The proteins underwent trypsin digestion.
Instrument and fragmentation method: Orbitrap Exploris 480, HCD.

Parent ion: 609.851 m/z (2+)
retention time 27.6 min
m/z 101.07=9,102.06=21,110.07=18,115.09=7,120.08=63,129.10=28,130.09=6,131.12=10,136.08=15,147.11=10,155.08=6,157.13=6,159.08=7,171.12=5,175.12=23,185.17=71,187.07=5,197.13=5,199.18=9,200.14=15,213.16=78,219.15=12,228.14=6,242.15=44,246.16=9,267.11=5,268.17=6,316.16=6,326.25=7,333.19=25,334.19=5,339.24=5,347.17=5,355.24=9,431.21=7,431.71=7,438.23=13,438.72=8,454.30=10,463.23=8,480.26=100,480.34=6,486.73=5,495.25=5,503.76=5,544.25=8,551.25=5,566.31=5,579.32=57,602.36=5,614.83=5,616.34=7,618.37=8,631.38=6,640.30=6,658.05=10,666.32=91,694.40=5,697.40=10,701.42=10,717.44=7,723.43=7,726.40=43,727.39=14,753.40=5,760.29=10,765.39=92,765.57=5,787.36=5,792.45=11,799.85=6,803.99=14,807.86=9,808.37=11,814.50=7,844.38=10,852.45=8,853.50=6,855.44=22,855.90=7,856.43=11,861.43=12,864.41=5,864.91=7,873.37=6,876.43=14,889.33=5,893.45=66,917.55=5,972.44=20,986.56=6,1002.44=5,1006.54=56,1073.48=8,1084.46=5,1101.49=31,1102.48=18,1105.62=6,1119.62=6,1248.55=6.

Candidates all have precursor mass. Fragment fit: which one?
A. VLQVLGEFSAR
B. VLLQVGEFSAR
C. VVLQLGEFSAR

B; VLLQVGEFSAR.

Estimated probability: 0.99
Fragment assignments: 175.12: y1, 246.16: y2, 333.19: y3, 480.26: y4, 666.32: y6, 765.39: y7, 893.45: y8, 1006.54: y9, 1119.62: y10, 213.16: b2, 326.25: b3, 454.30: b4, 316.16: y3-NH3, 463.23: y4-NH3, 876.43: y8-NH3, 438.23: y8-H2O++, 438.72: y8-NH3++, 495.25: y9-NH3++, 185.17: a2, 159.08: SA internal, 187.07: GE internal, 200.14: QV-CO internal, 228.14: QV internal, 242.15: LQ internal, 355.24: LLQ internal, 101.07: imm(Q), 102.06: imm(E), 120.08: imm(F)